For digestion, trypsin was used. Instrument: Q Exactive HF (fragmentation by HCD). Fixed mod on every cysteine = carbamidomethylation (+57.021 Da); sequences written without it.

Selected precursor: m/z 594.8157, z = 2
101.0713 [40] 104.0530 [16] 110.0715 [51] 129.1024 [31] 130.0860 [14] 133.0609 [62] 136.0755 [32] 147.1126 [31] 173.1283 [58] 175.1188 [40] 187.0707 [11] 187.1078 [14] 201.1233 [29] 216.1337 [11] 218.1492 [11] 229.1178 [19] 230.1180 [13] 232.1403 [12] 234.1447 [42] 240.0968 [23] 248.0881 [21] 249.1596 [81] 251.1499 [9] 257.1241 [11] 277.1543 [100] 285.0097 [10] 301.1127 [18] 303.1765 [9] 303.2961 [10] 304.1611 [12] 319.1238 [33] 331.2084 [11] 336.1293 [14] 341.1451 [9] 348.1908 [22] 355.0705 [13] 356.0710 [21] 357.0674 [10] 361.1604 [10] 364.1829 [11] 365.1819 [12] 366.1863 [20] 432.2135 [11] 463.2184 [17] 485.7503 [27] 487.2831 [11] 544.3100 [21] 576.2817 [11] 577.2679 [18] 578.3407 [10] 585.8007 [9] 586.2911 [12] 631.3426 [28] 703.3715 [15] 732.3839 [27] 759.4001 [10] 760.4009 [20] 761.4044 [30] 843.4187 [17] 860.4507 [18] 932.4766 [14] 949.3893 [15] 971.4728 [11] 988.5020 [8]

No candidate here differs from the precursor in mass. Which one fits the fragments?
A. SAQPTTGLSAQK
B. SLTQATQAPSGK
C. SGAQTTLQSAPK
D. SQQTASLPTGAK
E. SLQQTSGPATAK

E, sequence SLQQTSGPATAK.

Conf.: 0.99
Peak identities: immonium Q 101.0713 | y1-H2O 129.1024 | y1-NH3 130.0860 | y1 147.1126 | a2 173.1283 | b2 201.1233 | y2 218.1492 | y10-H2O 2+ 485.7503 | y5 487.2831 | y6 544.3100 | p-H2O 2+ 585.8007 | p-NH3 2+ 586.2911 | y7 631.3426 | y8 732.3839 | y9-NH3 843.4187 | y9 860.4507 | b10 971.4728 | y10 988.5020